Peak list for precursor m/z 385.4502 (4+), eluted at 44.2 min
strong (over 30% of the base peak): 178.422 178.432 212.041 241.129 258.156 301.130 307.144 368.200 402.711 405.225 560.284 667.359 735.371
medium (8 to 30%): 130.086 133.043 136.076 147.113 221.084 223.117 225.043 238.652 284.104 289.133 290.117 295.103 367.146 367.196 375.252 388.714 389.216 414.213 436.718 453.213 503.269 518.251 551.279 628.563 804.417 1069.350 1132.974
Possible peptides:
  TRFVYHLSDLC(+57.02)K - secure
Molecular formula: C69H107N19O19S; Matched intensity: 59%; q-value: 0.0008; Protein match: Immunoglobulin J chain (JCHAIN, P01591); Protein positions: 81-92; Organism: Homo sapiens; Precursor neutral mass: 1537.772 Da
Marked peaks:
130.086  y1-NH3
133.043  imm(C(cam))
136.076  imm(Y)
147.113  y1
241.129  b2-NH3
258.156  b2
289.133  y2-H2O
290.117  y2-NH3
301.130  int(YH)
307.144  y2
402.711  b6++
405.225  b3
414.213  int(YHL)
436.718  y7++
453.213  int(HLSD)
518.251  y8++
551.279  b9-H2O++
560.284  b9++
667.359  b5
735.371  y6
804.417  b6

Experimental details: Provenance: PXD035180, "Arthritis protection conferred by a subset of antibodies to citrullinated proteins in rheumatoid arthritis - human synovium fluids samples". The sample comes from Homo sapiens. Sample details: material: synovial fluid, immunoprecipitated; clinical group: rheumatoid arthritis. Proteolysis: trypsin. Acquired on Orbitrap Fusion Lumos with HCD.